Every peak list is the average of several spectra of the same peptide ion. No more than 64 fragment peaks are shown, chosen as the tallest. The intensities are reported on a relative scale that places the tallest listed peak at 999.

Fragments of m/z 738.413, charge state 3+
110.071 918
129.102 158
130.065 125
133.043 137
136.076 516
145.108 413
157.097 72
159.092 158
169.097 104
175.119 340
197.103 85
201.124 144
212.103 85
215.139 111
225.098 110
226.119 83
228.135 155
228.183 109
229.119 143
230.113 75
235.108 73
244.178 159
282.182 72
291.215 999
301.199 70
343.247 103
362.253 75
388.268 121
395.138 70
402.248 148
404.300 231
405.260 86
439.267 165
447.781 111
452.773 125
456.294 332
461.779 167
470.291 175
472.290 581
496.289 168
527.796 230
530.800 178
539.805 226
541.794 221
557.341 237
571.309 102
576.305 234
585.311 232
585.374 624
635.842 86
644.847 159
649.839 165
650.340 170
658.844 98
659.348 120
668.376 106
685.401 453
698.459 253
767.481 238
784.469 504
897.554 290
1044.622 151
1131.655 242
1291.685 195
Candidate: (+144.10)-VVELLSHC(+57.02)SFLVQTPALR
Confidence: confident, 99%
Lower-ranked matches: none
Elemental formula: C97[13C]3H165N26[15N]O27S; Monoisotopic mass: 2212.2160 Da; Share of listed intensity explained: 67%; Cleavages seen: 14 of 17; Order taken from the database: S6-H7, P15-L17
Ions assigned:
110.071  imm. H
133.043  imm. C(cam)
145.108  whole tag
169.097  int PA
175.119  y1
197.103  int SH-CO
201.124  int LS
212.103  int QT-H2O
225.098  int SH
228.135  int VQ
229.119  int VE
230.113  int QT
235.108  int SF
244.178  b1
282.182  int PAL
343.247  b2
395.138  int C(+57.02)SF
439.267  y4-NH3
452.773  b7-H2O++
456.294  y4
461.779  b7++
472.290  b3
541.794  b8++
557.341  y5
576.305  b9-H2O++
585.311  b9++
585.374  b4
649.839  b10-H2O++
650.340  b10-H2O++ isotope
658.844  b10++
659.348  b10++ isotope
668.376  y6-NH3
685.401  y6
698.459  b5
767.481  b6-H2O
784.469  y7
897.554  y8
1044.622  y9
1131.655  y10
1291.685  y11

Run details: Sample species: Plasmodium falciparum. Fragmentation by HCD.